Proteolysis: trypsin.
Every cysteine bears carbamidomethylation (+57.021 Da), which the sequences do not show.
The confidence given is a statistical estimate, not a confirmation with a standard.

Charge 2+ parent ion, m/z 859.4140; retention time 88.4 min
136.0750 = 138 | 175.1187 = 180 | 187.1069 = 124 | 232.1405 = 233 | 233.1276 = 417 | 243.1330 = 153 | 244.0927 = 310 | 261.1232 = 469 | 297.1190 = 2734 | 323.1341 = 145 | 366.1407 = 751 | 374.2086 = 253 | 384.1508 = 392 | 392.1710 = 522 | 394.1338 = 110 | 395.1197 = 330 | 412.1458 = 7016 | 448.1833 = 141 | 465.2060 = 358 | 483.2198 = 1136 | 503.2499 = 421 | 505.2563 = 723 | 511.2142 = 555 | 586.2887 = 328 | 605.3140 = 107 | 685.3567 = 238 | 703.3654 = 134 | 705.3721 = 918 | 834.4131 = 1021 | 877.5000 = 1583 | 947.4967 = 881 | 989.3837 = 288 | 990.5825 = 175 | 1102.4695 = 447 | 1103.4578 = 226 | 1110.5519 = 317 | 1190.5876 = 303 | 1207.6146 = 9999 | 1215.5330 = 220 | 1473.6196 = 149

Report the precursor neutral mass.
Take the m/z, subtract 1.00728, multiply what remains by 2, and you get 1716.813 Da.

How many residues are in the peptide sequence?
A total of 15 residues.

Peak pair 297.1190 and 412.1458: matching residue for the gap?
They sit 115.0268 apart, and that matches aspartate (D) (residue mass 115.0269).

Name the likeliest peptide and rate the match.
(-17.03)-QGQDVPYLETVICGR
Estimated confidence: confident, 99%
Other possibilities: none in contention

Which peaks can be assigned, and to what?
| m/z | ion |
|---|---|
| 136.0750 | immonium Y |
| 175.1187 | y1 |
| 232.1405 | y2 |
| 233.1276 | internal PY-CO |
| 243.1330 | internal LE |
| 244.0927 | internal QD |
| 261.1232 | internal PY |
| 297.1190 | b3 |
| 374.2086 | internal PYL |
| 384.1508 | a4 |
| 392.1710 | y3 |
| 394.1338 | b4-H2O |
| 395.1197 | b4-NH3 |
| 412.1458 | b4 |
| 483.2198 | a5 |
| 503.2499 | internal PYLE |
| 505.2563 | y4 |
| 511.2142 | b5 |
| 703.3654 | internal PYLETV |
| 705.3721 | y6 |
| 834.4131 | y7 |
| 947.4967 | y8 |
| 1110.5519 | y9 |
| 1190.5876 | y10-NH3 |
| 1207.6146 | y10 |

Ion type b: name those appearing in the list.
b3, b4 and b5.